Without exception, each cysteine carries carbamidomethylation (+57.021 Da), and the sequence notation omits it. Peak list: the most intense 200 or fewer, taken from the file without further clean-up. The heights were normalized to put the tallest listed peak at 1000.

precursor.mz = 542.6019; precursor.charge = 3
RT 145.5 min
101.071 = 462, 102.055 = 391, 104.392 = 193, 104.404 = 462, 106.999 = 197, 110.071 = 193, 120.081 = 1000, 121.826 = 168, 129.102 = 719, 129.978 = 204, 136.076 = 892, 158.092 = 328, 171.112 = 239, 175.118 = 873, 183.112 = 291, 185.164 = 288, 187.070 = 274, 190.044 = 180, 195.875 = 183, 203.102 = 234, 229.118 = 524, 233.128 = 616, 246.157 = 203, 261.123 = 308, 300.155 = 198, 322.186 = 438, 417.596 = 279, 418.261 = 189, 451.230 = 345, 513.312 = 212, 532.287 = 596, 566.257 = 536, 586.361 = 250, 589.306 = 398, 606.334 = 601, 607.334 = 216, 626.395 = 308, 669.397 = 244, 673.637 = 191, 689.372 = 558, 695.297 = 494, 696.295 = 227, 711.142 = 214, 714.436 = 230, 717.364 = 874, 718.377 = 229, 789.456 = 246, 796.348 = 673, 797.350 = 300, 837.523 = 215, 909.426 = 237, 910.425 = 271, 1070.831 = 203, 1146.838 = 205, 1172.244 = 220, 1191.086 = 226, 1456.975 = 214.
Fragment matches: 175.118 y1; 322.186 y2; 451.230 y3; 566.257 y4; 695.297 y5; 796.348 y6; 909.426 y7; 532.287 b4; 589.306 b5; 717.364 b6; 158.092 y1-NH3; 689.372 a6; 101.071 imm Q; 102.055 imm E; 120.081 imm F; 696.295 y5 isotope; 797.350 y6 isotope; 910.425 y7 isotope
Putative peptide: RFLDGQLTEDEFR - confident
Monoisotopic mass: 1624.7845 Da
Mass error: -0.4 ppm
From protein: Nitrite/sulfite reductase, 4Fe-4S iron-sulfur cluster-binding domain protein (L490_0144, A0ABR4RL92)
Organism: Bordetella bronchiseptica
Neutral mass: 1624.784 Da
Stretches of unproven order: R1-D4

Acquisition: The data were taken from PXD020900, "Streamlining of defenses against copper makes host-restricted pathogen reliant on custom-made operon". In terms of species, the sample is from Bordetella bronchiseptica. Sample details: material: cells; medium: Stainer-Scholte medium. The digestion used trypsin. Data acquired on Q Exactive.